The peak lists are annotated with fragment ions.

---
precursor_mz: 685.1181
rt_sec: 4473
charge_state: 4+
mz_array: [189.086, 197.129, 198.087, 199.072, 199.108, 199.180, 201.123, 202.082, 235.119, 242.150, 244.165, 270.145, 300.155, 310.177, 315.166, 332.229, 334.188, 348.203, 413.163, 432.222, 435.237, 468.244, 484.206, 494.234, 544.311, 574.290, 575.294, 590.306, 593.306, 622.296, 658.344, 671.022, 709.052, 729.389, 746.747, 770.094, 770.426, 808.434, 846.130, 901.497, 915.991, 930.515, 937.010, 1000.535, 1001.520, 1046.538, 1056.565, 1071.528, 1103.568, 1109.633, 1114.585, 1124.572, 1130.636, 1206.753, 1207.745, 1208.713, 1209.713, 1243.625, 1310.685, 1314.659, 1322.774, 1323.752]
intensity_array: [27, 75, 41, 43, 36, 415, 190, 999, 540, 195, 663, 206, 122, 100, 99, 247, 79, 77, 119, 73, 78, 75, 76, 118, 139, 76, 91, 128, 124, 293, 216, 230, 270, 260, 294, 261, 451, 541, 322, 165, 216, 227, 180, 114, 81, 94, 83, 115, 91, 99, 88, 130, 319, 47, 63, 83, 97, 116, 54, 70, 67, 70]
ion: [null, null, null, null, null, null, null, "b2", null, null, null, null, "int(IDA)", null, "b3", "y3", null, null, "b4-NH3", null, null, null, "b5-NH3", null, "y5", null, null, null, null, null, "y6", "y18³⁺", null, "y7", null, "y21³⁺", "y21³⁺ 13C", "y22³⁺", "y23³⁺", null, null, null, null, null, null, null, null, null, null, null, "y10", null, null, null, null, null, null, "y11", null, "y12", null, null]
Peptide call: SNIDALLGRLEQIAEEQKANPDGKK
Estimated probability: 99%
Formula: C116H197N35O41; Theoretical neutral mass: 2736.4406 Da; Bonds covered: 11 of 24; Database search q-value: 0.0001; Protein match: RNA-binding protein Raly (Raly, Q64012); Residues: 199-223; Order not shown by the fragments: S1-N2, A5-L7, G8-I13, E16-K18, P21-D22, G23-K25

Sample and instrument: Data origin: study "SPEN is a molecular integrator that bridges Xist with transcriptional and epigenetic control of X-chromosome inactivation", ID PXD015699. Sampled organism(s): Mus musculus. Sample details: material: nuclear extract; extract: GFP-trap immunoprecipitate. enzyme=trypsin. Which instrument and fragmentation? Q Exactive HF-X and HCD.